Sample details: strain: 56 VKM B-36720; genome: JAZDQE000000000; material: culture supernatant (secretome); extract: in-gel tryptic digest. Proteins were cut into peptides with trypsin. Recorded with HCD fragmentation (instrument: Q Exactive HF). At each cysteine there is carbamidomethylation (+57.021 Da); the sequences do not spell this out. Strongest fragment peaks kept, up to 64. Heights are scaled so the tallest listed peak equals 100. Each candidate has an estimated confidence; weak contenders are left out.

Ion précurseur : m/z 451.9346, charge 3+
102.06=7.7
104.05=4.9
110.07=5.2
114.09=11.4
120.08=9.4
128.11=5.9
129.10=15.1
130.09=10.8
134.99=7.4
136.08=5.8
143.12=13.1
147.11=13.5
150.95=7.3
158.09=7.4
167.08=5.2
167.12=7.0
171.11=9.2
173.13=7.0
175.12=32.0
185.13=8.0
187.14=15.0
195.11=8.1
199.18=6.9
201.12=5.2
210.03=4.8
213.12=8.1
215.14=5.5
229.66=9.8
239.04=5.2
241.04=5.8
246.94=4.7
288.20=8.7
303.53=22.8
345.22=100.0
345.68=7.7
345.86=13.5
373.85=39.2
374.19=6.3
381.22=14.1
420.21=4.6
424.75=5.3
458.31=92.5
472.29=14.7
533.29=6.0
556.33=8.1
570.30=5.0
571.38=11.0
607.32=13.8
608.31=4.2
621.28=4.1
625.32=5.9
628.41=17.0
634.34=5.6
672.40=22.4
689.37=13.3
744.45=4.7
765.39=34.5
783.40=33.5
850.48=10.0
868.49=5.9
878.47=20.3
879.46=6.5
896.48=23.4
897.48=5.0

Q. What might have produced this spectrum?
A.
* ELRPETGLLGIR (99%)

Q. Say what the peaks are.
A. 102.06 (a1), 143.12 (GL-CO internal), 158.09 (y1-NH3), 171.11 (GL internal), 175.12 (y1), 215.14 (a2), 229.66 (y4 2+), 288.20 (y2), 345.22 (y3), 381.22 (b3-H2O), 458.31 (y4), 556.33 (y10 2+), 607.32 (b5-H2O), 625.32 (b5), 628.41 (y6), 765.39 (b7-H2O), 783.40 (b7), 868.49 (a8), 878.47 (b8-H2O), 879.46 (b8-NH3), 896.48 (b8)

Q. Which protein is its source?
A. 3-isopropylmalate dehydrogenase (leuB, A0A3D9IXH6, Cohnella phaseoli), residues 100 to 111; number of other genes with the same peptide: 1.

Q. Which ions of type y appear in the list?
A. y1, y2, y3, y4, y6 and y10.